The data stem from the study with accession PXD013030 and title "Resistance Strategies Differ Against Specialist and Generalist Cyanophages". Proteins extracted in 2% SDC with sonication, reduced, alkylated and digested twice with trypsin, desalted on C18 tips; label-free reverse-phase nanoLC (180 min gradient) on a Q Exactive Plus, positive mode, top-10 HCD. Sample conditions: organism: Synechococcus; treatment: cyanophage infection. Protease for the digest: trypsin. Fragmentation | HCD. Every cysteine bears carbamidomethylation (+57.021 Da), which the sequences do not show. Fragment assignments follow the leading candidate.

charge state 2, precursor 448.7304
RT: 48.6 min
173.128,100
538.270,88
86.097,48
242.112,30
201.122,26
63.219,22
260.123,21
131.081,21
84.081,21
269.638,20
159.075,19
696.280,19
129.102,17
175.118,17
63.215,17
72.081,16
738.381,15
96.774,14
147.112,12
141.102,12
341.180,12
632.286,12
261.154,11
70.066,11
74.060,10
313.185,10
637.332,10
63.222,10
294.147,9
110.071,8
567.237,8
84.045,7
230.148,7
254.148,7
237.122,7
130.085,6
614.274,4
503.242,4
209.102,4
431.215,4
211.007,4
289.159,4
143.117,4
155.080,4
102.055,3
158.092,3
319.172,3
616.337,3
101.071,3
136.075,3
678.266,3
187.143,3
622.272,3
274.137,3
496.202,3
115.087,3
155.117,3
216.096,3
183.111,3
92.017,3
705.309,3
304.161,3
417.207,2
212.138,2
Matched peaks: y1 at 175.118; y2 at 304.161; y4 at 538.270; y4^2+ at 269.638; y5 at 637.332; y5^2+ at 319.172; y6 at 738.381; b2 at 159.075; b3 at 260.123; y1-NH3 at 158.092; b3-H2O at 242.112; b4-H2O at 341.180; a2 at 131.081; immonium P at 70.066; immonium V at 72.081; immonium T at 74.060; immonium E-H2O at 84.045; immonium E at 102.055; immonium H at 110.071
Potential peptides:
* SATVPHER | 98%
PTMs: none
Molecular formula: C37H61N13O13
Calculated monoisotopic mass: 895.4512 Da
Error: -5.5 ppm
Share of listed intensity explained: 41%
Backbone bonds with an ion: 5 of 7
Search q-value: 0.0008
Observed mass: 895.446 Da
Cleavage: one end was not made by the enzyme
Order not shown by the fragments: S1-A2, P5-H6